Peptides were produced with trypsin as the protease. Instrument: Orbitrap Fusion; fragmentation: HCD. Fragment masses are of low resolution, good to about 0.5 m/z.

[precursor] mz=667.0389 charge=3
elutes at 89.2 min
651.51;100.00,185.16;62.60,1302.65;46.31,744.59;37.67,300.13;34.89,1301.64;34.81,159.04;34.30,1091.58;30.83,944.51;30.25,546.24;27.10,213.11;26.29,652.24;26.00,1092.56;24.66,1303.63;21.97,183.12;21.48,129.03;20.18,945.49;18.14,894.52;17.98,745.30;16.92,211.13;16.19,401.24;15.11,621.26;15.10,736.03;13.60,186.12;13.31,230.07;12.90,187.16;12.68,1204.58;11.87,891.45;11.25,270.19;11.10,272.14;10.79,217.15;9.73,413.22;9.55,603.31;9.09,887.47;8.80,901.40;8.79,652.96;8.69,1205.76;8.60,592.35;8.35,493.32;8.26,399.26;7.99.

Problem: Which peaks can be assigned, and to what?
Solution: 159.04: W immonium; 185.16: a2; 213.11: b2; 270.19: b3; 399.26: b4; 401.24: y3; 546.24: y10(2+); 603.31: y11(2+); 651.51: y12(2+); 736.03: b14(2+); 744.59: y13(2+); 887.47: y8; 891.45: b8-NH3; 944.51: y9; 945.49: y9 isotope; 1091.58: y10; 1092.56: y10 isotope; 1204.58: y11; 1205.76: y11 isotope; 1301.64: y12

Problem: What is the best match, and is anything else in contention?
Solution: VLGELWPLFGGSLTKPER
Conf.: 0.99

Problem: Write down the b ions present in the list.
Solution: b2, b3, b4 and b14.

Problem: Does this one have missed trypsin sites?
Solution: Count: 0.

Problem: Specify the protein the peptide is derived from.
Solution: ATP-binding cassette sub-family D member 3 (abcd3.S, Q6IRQ1), residues 483 to 500.

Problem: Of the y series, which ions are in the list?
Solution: y3, y8, y9, y10, y11, y12 and y13.